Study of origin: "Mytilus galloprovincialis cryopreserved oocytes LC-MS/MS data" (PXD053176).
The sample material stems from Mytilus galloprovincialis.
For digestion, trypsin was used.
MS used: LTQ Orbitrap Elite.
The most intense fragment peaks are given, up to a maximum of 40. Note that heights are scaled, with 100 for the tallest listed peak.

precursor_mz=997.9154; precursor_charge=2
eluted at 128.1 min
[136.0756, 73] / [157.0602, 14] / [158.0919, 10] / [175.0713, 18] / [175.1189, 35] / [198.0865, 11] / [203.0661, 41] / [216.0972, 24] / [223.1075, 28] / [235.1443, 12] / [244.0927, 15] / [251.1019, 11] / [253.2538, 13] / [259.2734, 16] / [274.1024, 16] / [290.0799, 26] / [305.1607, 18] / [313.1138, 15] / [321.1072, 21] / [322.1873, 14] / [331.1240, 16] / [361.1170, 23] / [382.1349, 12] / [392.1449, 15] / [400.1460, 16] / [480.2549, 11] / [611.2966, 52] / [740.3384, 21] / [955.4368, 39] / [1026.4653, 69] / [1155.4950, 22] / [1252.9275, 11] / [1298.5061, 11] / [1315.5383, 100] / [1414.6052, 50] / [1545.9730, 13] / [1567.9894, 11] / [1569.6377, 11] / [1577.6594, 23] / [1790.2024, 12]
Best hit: SDAGSYVC(+57.02)EATNEMGTFR (0.99)
Chemical formula: C81H123N23O32S2
Calculated mass: 1993.8146 Da
Precursor mass error: +0.8 ppm
Backbone bonds with an ion: 13 of 17
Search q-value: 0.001
Observed mass: 1993.816 Da
Fragment ions: 136.08 imm(Y) | 158.09 y1-NH3 | 175.07 a2 | 175.12 y1 | 198.09 internal TN-H2O | 203.07 b2 | 216.10 internal TN | 223.11 internal SY-CO | 244.09 internal NE | 251.10 internal SY | 274.10 b3 | 290.08 internal C(+57.02)E | 305.16 y2-NH3 | 313.11 b4-H2O | 322.19 y2 | 331.12 b4 | 361.12 internal C(+57.02)EA | 400.15 b5-H2O | 480.25 y4 | 611.30 y5 | 740.34 y6 | 955.44 y8 | 1026.47 y9 | 1298.51 y11-NH3 | 1315.54 y11 | 1414.61 y12 | 1577.66 y13